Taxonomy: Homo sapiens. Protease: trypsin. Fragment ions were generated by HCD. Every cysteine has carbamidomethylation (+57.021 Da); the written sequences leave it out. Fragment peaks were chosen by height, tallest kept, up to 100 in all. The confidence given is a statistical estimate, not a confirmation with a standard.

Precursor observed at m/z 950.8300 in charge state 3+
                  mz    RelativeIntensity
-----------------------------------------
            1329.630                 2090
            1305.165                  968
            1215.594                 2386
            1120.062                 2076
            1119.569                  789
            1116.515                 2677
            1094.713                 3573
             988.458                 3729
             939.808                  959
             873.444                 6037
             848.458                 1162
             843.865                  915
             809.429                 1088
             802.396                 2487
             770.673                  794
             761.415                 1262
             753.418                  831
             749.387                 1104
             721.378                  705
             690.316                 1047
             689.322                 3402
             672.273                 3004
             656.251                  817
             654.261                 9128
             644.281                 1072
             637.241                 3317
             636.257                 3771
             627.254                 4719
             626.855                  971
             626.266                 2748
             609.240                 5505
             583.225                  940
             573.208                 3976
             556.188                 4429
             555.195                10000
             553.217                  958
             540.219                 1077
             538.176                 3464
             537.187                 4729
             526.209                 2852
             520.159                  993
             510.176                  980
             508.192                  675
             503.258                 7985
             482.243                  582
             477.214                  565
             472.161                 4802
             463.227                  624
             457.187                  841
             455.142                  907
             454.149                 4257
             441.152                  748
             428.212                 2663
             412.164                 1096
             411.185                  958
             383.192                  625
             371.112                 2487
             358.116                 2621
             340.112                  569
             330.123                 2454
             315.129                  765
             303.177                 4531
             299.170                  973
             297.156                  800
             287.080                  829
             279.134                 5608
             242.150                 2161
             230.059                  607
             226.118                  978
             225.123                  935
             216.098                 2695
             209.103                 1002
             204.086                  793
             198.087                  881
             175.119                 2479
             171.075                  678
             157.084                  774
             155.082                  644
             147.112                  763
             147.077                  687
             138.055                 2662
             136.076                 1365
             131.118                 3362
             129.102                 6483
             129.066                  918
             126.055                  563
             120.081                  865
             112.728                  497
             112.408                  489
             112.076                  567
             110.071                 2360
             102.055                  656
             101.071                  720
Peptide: LQGEIAHVKKQCKNVQDAIADAEQR at M+1 (confidence 85%)
Modifications: only the fixed ones; Chemical formula: C119H201N39O40S; Matched intensity: 29%; Cleavages seen: 16 of 24; Protein match: Keratin, type II cytoskeletal 2 epidermal (KRT2, P35908); Precursor neutral mass: 2849.468 Da (M+1 peak)
Labelled peaks: {"immonium Q": 101.071, "immonium E": 102.055, "immonium H": 110.071, "y1": 175.119, "b2-17": 225.123, "b2": 242.150, "b3": 299.170, "y2": 303.177, "internal QGE": 315.129, "b4-17": 411.185, "b4": 428.212, "y4": 503.258, "y6": 689.322, "b7": 749.387, "y7": 802.396, "b14-17(2+)": 809.429, "b8": 848.458, "y8": 873.444, "y9": 988.458, "y10": 1116.515, "y19(2+)": 1119.569, "y19(2+) 13C": 1120.062, "y11": 1215.594, "y12": 1329.630}